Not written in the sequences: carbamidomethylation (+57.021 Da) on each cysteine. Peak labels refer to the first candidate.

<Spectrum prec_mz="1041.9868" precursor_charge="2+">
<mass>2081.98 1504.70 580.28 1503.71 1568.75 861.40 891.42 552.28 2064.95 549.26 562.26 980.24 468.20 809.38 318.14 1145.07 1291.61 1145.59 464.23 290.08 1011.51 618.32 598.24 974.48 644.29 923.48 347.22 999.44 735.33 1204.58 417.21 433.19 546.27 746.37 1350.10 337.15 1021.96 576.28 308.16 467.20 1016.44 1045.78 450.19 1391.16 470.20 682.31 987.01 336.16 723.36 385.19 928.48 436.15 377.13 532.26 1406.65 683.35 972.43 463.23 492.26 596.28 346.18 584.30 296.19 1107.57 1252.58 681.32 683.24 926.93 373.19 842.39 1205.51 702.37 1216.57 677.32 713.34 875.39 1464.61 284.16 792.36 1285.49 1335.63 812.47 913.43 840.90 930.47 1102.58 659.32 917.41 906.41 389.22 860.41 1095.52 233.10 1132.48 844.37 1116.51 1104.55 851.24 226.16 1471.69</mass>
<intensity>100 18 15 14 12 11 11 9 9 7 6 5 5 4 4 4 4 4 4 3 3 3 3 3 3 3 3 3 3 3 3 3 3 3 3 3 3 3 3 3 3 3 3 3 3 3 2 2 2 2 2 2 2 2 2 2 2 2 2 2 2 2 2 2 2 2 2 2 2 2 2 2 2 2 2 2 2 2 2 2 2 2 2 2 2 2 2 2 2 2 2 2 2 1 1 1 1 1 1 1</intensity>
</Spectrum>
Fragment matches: 618.32: y5 | 746.37: y6 | 861.40: y7 | 974.48: y8 | 1204.58: y10 | 1291.61: y11 | 1406.65: y12 | 1503.71: y13 | 336.16: b3 | 467.20: b4 | 580.28: b5 | 792.36: b7 | 844.37: y7-NH3 | 318.14: b3-H2O | 562.26: b5-H2O | 659.32: b6-H2O | 308.16: a3 | 552.28: a5
Peptide matches:
- YATMLPDSTEIDQDTINR: 99%
Formula: C87H139N23O34S
Monoisotopic mass: 2081.9575 Da
Error: +0.7 ppm
Peptide ends: one end was not made by the enzyme

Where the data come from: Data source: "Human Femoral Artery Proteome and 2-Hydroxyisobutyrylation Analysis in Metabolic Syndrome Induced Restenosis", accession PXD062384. The sample was sourced from Homo sapiens. Peptides were produced with trypsin as the protease. These spectra were measured on timsTOF Pro. The peak lists were processed by MaxQuant, which moves fragments of known charge to their 1+ m/z.